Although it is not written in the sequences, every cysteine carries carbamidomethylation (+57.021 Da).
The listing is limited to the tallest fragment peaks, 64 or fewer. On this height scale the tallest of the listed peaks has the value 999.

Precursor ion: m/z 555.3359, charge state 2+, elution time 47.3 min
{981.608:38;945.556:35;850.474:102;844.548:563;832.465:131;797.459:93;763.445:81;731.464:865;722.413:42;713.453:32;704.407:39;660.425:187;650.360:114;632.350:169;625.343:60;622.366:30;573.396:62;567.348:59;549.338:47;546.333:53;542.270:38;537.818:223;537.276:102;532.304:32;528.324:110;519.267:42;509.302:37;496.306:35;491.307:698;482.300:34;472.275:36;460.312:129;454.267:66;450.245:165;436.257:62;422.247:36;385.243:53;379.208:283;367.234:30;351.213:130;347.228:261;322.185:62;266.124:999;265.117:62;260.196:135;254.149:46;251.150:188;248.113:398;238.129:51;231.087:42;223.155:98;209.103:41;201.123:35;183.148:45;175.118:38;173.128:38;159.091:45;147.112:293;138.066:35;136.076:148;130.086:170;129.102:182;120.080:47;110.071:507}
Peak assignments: 110.07 = immonium H; 129.10 = y(1)-H2O; 130.09 = y(1)-NH3; 147.11 = y(1); 173.13 = internal-SI-CO; 201.12 = internal-SI; 209.10 = internal-AH; 223.16 = internal-HL-CO; 238.13 = a(3); 248.11 = b(3)-H2O; 251.15 = internal-HL; 260.20 = y(2); 266.12 = b(3); 322.19 = internal-AHL; 347.23 = y(3); 351.21 = a(4); 379.21 = b(4); 385.24 = internal-LASI; 422.25 = a(5); 450.25 = b(5); 460.31 = y(4); 482.30 = y(9)-H2O^2; 491.31 = y(9)^2; 519.27 = b(6)-H2O; 537.28 = b(6); 546.33 = prec-H2O^2; 573.40 = y(5); 622.37 = a(7); 632.35 = b(7)-H2O; 650.36 = b(7); 660.43 = y(6); 713.45 = y(7)-H2O; 731.46 = y(7); 763.45 = b(8); 832.47 = b(9)-H2O; 844.55 = y(8); 850.47 = b(9); 945.56 = b(10)-H2O; 981.61 = y(9)
Best candidate: GAHLASILSLK (prob. 99%)
Monoisotopic mass: 1108.6604 Da
Precursor mass error: -2.9 ppm
Matched intensity: 83%
Residues the ladder does not order: G1-A2

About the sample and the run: The biological material was derived from Homo sapiens. For these spectra the fragmentation method was HCD.